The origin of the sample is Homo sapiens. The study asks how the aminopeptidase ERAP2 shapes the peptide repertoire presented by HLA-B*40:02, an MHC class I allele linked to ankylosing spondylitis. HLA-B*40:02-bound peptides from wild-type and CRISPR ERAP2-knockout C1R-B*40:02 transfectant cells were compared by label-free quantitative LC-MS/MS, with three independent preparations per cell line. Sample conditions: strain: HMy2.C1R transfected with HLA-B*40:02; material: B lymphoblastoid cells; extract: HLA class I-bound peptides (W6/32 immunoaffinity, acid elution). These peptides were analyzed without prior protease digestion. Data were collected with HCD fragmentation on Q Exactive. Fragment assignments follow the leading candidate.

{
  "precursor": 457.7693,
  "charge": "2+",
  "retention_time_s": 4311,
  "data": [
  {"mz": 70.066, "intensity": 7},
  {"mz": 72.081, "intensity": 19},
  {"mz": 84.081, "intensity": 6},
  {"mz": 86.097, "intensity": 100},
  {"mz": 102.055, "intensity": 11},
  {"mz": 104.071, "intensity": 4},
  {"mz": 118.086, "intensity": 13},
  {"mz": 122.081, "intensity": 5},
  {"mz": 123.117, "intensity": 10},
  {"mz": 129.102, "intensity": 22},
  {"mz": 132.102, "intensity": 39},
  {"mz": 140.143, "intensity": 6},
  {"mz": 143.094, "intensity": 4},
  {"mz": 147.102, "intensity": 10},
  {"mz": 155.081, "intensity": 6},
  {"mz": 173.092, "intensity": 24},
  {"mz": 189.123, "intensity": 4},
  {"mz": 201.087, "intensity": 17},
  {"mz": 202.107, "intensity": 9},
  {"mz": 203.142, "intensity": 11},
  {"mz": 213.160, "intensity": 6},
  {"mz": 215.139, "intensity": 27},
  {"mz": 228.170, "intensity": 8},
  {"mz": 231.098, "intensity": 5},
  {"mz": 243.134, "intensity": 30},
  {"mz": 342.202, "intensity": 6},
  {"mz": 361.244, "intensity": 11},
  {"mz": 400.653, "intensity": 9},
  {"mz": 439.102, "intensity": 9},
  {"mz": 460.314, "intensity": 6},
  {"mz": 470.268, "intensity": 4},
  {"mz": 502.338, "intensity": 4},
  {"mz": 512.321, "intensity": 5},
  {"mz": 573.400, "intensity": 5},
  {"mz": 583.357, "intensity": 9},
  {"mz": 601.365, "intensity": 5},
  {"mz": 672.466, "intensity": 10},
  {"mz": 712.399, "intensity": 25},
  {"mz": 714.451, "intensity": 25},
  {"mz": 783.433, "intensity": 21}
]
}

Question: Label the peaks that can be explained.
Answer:
86.097  immonium L/I
132.102  y1
714.451  y6
712.399  b6
173.092  a2
783.433  b7
201.087  b2
203.142  y2
102.055  immonium E
583.357  b5
601.365  y5
512.321  int. ELRL
470.268  b4

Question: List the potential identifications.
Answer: AELRLEAL (prob. 0.99)
Likely interfering peptide: LEVLVKTL (2+), giving b2 243.134, b3 342.202, y3 361.244, y4 460.314, y5 573.400, y6 672.466